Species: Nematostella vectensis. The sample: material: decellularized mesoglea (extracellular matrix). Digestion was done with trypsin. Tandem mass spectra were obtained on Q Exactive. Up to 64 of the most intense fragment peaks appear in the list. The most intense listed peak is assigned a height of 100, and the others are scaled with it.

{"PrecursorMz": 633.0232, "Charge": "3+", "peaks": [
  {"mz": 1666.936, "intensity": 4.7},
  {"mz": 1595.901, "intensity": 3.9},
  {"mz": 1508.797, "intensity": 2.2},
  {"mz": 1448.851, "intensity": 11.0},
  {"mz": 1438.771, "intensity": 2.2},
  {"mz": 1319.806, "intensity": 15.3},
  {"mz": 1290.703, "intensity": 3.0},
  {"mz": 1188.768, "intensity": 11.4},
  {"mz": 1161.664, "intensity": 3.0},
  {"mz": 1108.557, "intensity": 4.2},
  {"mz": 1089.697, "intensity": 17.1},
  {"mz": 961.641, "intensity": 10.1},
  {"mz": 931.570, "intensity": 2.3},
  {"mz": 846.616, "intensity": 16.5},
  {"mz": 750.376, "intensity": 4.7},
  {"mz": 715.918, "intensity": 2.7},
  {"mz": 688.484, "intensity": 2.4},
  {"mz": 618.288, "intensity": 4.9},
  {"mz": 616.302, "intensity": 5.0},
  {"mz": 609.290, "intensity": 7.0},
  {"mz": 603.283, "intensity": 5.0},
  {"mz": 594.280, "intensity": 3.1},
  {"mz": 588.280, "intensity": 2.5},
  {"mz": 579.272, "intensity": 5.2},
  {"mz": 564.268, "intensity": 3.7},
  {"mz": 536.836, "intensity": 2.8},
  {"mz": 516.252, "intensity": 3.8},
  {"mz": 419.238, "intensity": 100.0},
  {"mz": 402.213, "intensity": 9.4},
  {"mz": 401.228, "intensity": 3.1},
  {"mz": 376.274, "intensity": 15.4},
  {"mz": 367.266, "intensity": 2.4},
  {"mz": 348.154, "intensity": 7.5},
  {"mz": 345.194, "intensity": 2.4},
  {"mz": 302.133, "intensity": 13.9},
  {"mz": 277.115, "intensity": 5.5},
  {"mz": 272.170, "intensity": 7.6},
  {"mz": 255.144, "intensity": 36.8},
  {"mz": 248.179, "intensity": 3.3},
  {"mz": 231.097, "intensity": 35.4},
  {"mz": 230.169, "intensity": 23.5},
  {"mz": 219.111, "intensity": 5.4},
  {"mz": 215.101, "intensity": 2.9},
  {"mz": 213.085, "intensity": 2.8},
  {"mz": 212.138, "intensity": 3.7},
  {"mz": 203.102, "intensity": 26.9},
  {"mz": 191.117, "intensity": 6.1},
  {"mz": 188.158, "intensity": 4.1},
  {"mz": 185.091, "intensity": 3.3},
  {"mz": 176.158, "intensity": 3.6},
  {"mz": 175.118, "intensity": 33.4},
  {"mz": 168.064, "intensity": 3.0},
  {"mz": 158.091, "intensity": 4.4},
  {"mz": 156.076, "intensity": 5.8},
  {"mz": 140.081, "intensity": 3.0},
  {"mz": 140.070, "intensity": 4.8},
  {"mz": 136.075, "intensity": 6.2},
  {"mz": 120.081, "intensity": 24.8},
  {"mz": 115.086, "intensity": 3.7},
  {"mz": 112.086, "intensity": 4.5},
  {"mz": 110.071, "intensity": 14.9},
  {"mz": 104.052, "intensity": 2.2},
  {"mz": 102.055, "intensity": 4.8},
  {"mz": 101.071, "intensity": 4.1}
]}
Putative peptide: TEAFEMVQDIK[TMT6plex]K[TMT6plex]
Estimated probability: 99%
Modifications: a TMT 6/10/11-plex tag on K11 and a TMT 6/10/11-plex tag on K12 | Chemical formula: C79[13C]8H143N17[15N]2O25S | Theoretical neutral mass: 1896.0432 Da | Matched intensity: 41% | Bonds covered: 10 of 11 | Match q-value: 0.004 | From protein: Endothelin-converting enzyme 1 (NEMVEDRAFT_v1g105766, A7S632) | Location: 379-390 | Taxon: Nematostella vectensis | Residues the ladder does not order: T1-E2
Matched peaks:
ion	m/z
y1 +K[TMT6plex]	376.27
y2++ +K[TMT6plex]	367.27
y3 +I	846.62
y4 +D	961.64
y5 +Q	1089.70
y6 +V	1188.77
y7 +M	1319.81
y8 +E	1448.85
b2 +TE	231.10
b3 +A	302.13
y5-NH3++	536.84
y8-H2O++	715.92
b2-H2O	213.09
a2	203.10
internal EAF	348.15
Q immonium	101.07
E immonium	102.06
M immonium	104.05
F immonium	120.08
whole tag	230.17